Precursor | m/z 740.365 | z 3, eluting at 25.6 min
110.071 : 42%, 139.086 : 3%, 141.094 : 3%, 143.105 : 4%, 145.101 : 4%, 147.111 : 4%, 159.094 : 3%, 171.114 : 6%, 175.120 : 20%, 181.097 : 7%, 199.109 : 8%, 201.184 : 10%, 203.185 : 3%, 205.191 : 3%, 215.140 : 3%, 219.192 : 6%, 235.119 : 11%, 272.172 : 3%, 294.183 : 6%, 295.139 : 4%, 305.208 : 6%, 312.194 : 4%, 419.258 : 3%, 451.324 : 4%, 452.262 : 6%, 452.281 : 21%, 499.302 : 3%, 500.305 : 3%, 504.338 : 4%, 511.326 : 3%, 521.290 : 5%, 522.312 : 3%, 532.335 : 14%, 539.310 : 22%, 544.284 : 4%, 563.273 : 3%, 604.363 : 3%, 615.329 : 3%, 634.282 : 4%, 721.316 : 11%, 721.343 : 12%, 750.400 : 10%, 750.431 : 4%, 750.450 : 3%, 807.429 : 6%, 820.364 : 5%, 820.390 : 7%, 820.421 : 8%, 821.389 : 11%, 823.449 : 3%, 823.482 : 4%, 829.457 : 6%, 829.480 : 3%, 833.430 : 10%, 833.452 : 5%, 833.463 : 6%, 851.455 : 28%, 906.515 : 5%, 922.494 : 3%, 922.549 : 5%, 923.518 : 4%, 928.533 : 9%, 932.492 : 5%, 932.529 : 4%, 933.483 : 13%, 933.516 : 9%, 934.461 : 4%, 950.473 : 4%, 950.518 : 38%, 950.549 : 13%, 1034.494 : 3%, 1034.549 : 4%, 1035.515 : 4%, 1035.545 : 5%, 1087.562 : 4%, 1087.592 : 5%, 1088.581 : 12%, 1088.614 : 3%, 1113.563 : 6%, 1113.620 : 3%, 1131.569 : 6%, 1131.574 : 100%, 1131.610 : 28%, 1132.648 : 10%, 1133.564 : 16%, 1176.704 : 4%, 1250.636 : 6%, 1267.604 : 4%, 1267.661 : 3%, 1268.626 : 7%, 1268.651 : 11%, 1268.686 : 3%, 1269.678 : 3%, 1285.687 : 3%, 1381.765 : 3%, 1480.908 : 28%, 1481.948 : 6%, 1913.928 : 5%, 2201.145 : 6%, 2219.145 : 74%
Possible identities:
1) (itraq8)-FSPNTVHPTIVSASWDR via the M+1 peak, 90%
Molecular formula: C93[13C]7H152N27[15N]O29
Matched intensity: 52%
Bond coverage: 13 of 16
Protein's organism: Arachis hypogaea
Annotated peaks: 1131.57 [y10] | 110.07 [imm. H] | 950.52 [b6] | 851.46 [b5] | 539.31 [b2] | 452.28 [b1] | 175.12 [y1] | 933.48 [y8] | 1088.58 [b7 13C] | 721.32 [y6] | 235.12 [int(HP)] | 821.39 [y7 13C] | 1268.65 [b9-NH3] | 750.40 [b4] | 199.11 [int(PT)] | 181.10 [int(PT-H2O)] | 820.39 [y7] | 1268.63 [y11] | 294.18 [int(PTI-H2O)] | 305.21 [tag ion] | 1113.56 [y10-H2O] | 171.11 [int(PT-CO)] | 1250.64 [y11-H2O] | 521.29 [b2-H2O] | 833.45 [b5-H2O] | 1087.59 [b7] | 1035.55 [y9 13C] | 1034.55 [y9] | 312.19 [int(PTI)] | 544.28 [b7^2] | 932.53 [b6-H2O] | 634.28 [y5] | 823.45 [a5] | 1285.69 [b9] | 511.33 [a2] | 215.14 [int(TI)] | 159.09 [imm. W] | 1267.66 [b9-H2O] | 563.27 [y4] | 1381.77 [b10-NH3]

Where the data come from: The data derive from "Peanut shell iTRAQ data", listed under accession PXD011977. The sample derives from Arachis hypogaea. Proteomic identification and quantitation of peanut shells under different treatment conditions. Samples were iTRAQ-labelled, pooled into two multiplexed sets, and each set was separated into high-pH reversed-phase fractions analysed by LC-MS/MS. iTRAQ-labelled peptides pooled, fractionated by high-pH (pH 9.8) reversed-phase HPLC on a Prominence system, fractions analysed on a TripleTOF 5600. For digestion, trypsin was used. The measurements were made on TripleTOF 5600.